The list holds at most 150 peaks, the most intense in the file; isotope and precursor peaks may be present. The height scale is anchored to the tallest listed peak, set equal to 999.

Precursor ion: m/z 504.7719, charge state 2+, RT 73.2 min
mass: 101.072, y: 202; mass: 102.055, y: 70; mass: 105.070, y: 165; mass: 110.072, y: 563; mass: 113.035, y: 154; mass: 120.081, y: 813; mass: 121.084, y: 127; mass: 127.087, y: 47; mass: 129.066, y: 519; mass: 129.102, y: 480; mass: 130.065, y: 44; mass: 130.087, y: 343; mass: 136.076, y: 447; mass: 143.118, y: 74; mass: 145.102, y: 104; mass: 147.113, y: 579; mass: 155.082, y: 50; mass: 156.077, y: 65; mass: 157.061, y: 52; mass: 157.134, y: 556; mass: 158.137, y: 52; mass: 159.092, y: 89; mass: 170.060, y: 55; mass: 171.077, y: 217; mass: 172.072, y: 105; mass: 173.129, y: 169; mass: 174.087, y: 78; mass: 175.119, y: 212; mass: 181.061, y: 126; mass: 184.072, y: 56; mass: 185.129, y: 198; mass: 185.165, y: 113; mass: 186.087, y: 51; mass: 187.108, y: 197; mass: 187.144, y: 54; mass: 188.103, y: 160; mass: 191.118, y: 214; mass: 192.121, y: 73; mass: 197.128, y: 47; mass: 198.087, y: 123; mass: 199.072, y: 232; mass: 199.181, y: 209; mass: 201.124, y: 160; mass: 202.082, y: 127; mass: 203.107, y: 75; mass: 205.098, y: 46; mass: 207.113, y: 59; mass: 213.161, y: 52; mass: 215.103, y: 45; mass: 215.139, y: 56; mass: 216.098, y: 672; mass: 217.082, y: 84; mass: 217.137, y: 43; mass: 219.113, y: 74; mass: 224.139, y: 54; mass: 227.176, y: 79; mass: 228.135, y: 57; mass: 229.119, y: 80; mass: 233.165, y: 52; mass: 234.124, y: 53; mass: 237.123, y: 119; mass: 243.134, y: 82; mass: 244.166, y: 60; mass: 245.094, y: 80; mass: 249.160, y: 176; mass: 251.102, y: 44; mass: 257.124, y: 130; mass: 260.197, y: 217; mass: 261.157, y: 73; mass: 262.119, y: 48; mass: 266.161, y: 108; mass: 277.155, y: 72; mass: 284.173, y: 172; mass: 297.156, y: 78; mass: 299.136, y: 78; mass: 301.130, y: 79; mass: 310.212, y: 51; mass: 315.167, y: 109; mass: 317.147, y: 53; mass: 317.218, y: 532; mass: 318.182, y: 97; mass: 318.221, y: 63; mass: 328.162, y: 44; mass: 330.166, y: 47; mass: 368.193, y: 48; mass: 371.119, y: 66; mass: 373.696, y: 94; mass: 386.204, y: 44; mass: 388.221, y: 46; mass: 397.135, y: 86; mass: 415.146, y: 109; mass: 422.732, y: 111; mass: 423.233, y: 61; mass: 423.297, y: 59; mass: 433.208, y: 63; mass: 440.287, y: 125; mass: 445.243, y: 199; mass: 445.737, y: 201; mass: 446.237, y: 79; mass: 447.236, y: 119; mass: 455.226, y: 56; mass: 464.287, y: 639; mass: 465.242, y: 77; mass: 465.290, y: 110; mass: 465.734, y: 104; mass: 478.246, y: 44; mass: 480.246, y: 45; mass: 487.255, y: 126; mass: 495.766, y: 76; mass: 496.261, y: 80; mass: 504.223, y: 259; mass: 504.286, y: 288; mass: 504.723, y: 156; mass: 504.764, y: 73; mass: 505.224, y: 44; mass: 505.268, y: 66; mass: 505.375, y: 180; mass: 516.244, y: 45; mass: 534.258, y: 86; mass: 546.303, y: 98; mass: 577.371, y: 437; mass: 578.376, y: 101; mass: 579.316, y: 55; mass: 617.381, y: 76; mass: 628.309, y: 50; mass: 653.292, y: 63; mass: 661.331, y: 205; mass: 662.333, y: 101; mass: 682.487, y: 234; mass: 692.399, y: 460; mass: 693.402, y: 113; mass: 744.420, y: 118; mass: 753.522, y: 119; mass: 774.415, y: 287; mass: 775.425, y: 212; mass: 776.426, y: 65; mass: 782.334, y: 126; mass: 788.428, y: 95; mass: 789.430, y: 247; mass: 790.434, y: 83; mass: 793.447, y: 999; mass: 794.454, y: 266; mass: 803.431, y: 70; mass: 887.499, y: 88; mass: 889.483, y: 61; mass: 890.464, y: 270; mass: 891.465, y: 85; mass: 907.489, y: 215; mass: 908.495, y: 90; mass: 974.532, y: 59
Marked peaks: y1 +K 147.113; y2 +L 260.197; y3 +G 317.218; y4 +F 464.287; y5 +I 577.371; y6 +D 692.399; y7 +T 793.447; y8 +N 907.489; b2 +TN 216.098; b3 +T 317.147; y1-H2O 129.102; y1-NH3 130.087; y7-H2O^2 388.221; y8-H2O 889.483; y8-NH3 890.464; y8-H2O^2 445.243; y8-NH3^2 445.737; b2-H2O 198.087; b2-NH3 199.072; b3-H2O 299.136; b4-NH3 415.146; a2 188.103; precursor-H2O^2 495.766; precursor-NH3^2 496.261; internal DI-CO 201.124; internal FG 205.098; internal TD 217.082; internal DI 229.119; internal IFG 318.182; internal TDI 330.166; internal DIFG 433.208; immonium F 120.081; immonium F isotope 121.084; y3 isotope 318.221; y8-NH3^2 isotope 446.237; y4 isotope 465.290; y5 isotope 578.376; y6 isotope 693.402; y7 isotope 794.454; y8-NH3 isotope 891.465; y8 isotope 908.495
Peptide candidates:
  TNTDIFGLK, 99%
Precursor error: +0.5 ppm
Bond coverage: 8 of 8
Protein: BPI fold-containing family A member 2 (BPIFA2, Q96DR5)
Species: Homo sapiens
Order not fixed by the main ion series: none

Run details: The sample derives from Homo sapiens. Conditions of this sample: material: saliva; clinical group: healthy; fraction: 6. For these spectra the fragmentation method was HCD.